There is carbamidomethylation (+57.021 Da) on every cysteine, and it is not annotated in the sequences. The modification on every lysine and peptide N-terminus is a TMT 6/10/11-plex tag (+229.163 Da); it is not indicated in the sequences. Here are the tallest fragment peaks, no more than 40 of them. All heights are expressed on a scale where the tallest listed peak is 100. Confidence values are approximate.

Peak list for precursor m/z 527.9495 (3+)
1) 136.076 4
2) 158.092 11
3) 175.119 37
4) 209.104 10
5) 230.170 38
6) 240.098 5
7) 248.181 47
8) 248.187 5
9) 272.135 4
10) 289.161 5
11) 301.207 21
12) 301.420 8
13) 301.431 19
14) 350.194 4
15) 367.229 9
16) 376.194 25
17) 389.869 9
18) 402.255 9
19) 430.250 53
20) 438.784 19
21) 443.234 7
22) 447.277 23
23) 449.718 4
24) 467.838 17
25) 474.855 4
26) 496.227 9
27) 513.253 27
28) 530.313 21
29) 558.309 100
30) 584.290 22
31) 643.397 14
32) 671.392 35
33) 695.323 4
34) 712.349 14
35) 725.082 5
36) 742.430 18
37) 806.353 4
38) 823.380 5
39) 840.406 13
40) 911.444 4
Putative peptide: AEQLAQQAHSNR
Confidence: confident, 99%
Modified residues: only the fixed ones | Elemental formula: C62[13C]4H109N22[15N]O22 | Theoretical neutral mass: 1580.8222 Da | Error: +2.8 ppm | Explained intensity: 72% | Cleavages seen: 11 of 11 | Precursor neutral mass: 1580.827 Da | Residues the ladder does not order: none
Explained peaks:
1) 136.076 4 <unassigned>
2) 158.092 11 <y1-NH3>
3) 175.119 37 <y1>
4) 209.104 10 <int. AH>
5) 230.170 38 <tag ion>
6) 240.098 5 <unassigned>
7) 248.181 47 <unassigned>
8) 248.187 5 <unassigned>
9) 272.135 4 <y2-NH3>
10) 289.161 5 <y2>
11) 301.207 21 <b1>
12) 301.420 8 <unassigned>
13) 301.431 19 <unassigned>
14) 350.194 4 <unassigned>
15) 367.229 9 <unassigned>
16) 376.194 25 <y3>
17) 389.869 9 <unassigned>
18) 402.255 9 <a2>
19) 430.250 53 <b2>
20) 438.784 19 <unassigned>
21) 443.234 7 <unassigned>
22) 447.277 23 <unassigned>
23) 449.718 4 <unassigned>
24) 467.838 17 <unassigned>
25) 474.855 4 <unassigned>
26) 496.227 9 <y4-NH3>
27) 513.253 27 <y4>
28) 530.313 21 <a3>
29) 558.309 100 <b3>
30) 584.290 22 <y5>
31) 643.397 14 <a4>
32) 671.392 35 <b4>
33) 695.323 4 <y6-NH3>
34) 712.349 14 <y6>
35) 725.082 5 <unassigned>
36) 742.430 18 <b5>
37) 806.353 4 <unassigned>
38) 823.380 5 <y7-NH3>
39) 840.406 13 <y7>
40) 911.444 4 <y8>

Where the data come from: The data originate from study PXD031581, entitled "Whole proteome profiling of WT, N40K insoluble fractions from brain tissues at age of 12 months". The analysed material came from Mus musculus. Conditions of this sample: run type: fraction series; material: hippocampus; time: 12 months of age; extract: RIPA-insoluble fraction (8 M urea, 2% SDS); tmt mix: wild type and N40K transgenic; fraction: 34. Protein cleavage by trypsin. Run on Q Exactive HF, fragmented with HCD.